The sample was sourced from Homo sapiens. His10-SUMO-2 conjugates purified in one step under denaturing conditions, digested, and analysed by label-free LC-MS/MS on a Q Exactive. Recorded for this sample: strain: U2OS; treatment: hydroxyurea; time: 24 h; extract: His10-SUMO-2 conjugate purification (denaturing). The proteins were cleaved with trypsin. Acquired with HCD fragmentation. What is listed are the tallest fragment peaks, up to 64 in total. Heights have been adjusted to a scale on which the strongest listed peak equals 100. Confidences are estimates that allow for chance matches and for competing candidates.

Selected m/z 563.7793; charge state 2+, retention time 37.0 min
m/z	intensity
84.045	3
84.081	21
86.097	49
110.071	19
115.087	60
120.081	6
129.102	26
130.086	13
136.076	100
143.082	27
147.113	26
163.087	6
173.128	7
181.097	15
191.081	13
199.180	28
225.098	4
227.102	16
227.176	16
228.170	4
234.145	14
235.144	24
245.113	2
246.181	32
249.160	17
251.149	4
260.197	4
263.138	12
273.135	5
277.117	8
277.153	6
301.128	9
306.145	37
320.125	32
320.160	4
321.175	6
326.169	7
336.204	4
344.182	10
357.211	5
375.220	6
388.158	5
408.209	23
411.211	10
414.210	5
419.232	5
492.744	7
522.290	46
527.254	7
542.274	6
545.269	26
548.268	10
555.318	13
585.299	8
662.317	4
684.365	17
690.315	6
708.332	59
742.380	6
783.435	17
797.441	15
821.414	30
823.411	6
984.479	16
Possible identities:
1) [+43.0058]-VYIYHSSSK, 99%
Chemical formula: C51H75N13O16
Calculated monoisotopic mass: 1125.5455 Da
Intensity explained: 60%
Backbone bonds with an ion: 8 of 8
From protein: Integrin alpha-3 (ITGA3, P26006)
Location: 399-407
Measured neutral mass: 1125.544 Da
Order not shown by the fragments: none
Identified fragments: 147.113 is y1 | 234.145 is y2 | 321.175 is y3 | 408.209 is y4 | 545.269 is y5 | 273.135 is y5++ | 708.332 is y6 | 821.414 is y7 | 411.211 is y7++ | 984.479 is y8 | 492.744 is y8++ | 143.082 is b1 | 306.145 is b2 | 419.232 is b3 | 129.102 is y1-H2O | 130.086 is y1-NH3 | 527.254 is y5-H2O | 690.315 is y6-H2O | 115.087 is a1 | 225.098 is internal HS | 249.160 is internal YI-CO | 277.153 is internal YI | 301.128 is internal YH | 388.158 is internal YHS | 84.081 is immonium K-NH3 | 86.097 is immonium L/I | 110.071 is immonium H | 136.076 is immonium Y